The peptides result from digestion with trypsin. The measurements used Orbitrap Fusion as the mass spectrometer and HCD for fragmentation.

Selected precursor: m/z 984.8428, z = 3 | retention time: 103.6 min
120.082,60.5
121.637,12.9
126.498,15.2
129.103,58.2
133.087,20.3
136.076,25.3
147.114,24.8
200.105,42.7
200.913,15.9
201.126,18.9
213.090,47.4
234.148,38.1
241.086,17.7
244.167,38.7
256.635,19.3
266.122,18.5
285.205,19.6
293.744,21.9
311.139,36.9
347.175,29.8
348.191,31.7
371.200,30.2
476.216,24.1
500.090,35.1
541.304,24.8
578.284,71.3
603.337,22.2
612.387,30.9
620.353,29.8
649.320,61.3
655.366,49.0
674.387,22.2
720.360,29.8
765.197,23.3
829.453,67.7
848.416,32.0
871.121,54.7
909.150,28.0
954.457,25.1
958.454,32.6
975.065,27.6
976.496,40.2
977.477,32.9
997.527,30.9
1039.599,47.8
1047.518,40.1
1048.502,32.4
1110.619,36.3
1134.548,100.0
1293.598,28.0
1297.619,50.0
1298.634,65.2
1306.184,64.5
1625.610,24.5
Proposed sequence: VKLEQIEQAAQAFAQYSAQQAATENSK (firm, 99%)
Modifications: none; Formula: C127H202N36O45; Error: +14.9 ppm; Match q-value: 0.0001; Order not fixed by the main ion series: V1-A9, Q11-A12, F13-Q15, A18-Q19, T23-E24
Ion assignments:
120.082,60.5 (immonium F)
121.637,12.9 (?)
126.498,15.2 (?)
129.103,58.2 (y1-H2O)
133.087,20.3 (?)
136.076,25.3 (immonium Y)
147.114,24.8 (y1)
200.105,42.7 (?)
200.913,15.9 (?)
201.126,18.9 (?)
213.090,47.4 (?)
234.148,38.1 (y2)
241.086,17.7 (?)
244.167,38.7 (?)
256.635,19.3 (?)
266.122,18.5 (?)
285.205,19.6 (?)
293.744,21.9 (?)
311.139,36.9 (?)
347.175,29.8 (int QAF)
348.191,31.7 (y3)
371.200,30.2 (int LEQ)
476.216,24.1 (?)
500.090,35.1 (?)
541.304,24.8 (?)
578.284,71.3 (y5)
603.337,22.2 (?)
612.387,30.9 (?)
620.353,29.8 (?)
649.320,61.3 (y6)
655.366,49.0 (b12++)
674.387,22.2 (?)
720.360,29.8 (y7)
765.197,23.3 (?)
829.453,67.7 (?)
848.416,32.0 (y8)
871.121,54.7 (?)
909.150,28.0 (?)
954.457,25.1 (?)
958.454,32.6 (?)
975.065,27.6 (?)
976.496,40.2 (?)
977.477,32.9 (?)
997.527,30.9 (?)
1039.599,47.8 (b9)
1047.518,40.1 (y10)
1048.502,32.4 (y20-NH3++)
1110.619,36.3 (b10)
1134.548,100.0 (y11)
1293.598,28.0 (?)
1297.619,50.0 (y12)
1298.634,65.2 (y12 iso1)
1306.184,64.5 (?)
1625.610,24.5 (?)